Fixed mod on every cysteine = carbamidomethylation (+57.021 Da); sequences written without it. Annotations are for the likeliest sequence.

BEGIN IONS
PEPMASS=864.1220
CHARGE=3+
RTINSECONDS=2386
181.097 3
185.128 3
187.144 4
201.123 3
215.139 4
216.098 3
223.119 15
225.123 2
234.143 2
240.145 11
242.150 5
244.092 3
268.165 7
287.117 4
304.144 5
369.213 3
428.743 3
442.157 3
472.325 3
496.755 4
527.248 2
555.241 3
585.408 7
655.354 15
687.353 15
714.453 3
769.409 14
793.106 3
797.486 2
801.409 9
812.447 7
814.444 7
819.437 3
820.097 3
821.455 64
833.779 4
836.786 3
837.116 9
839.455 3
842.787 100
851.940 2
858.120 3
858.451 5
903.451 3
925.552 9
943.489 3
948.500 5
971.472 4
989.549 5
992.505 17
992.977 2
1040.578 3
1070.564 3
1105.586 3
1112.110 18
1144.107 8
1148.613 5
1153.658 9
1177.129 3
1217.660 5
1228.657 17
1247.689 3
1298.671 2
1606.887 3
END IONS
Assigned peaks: y4 472.33, y5 585.41, y6 714.45, y8 989.55, y10 1217.66, y19 2+ 1144.11, b2 304.14, b11 2+ 687.35, b13 2+ 801.41, y7-CH4SO 797.49, y8-CH4SO 925.55, y9-CH4SO 1040.58, y10-CH4SO 1153.66, y14-CH4SO 1606.89, y16-H2O 2+ 948.50, y19-CH4SO 2+ 1112.11, b2-CH4SO 240.15, b2-NH3 287.12, b7-NH3 903.45, p-CH4SO 3+ 842.79, p-H2O 3+ 858.12, p-NH3 3+ 858.45
Peptide matches:
1) M(ox)RPYLSRPLQDLDQM(ox)ELALLR: strong
Calculated mass: 2589.3407 Da; Cleavages seen: 6 of 20

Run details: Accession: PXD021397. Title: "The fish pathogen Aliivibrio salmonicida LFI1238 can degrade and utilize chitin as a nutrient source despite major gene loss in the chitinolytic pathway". The sample was prepared from Aliivibrio salmonicida LFI1238. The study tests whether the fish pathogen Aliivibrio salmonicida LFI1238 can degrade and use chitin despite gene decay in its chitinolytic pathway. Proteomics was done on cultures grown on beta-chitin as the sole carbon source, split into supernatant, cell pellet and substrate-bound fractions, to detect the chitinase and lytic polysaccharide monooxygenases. Recorded for this sample: strain: LFI1238; medium: minimal medium with 1% beta-chitin as sole carbon source; time: mid-exponential phase. Protease for the digest: trypsin. Fragmentation was carried out by HCD, with Q Exactive as the instrument.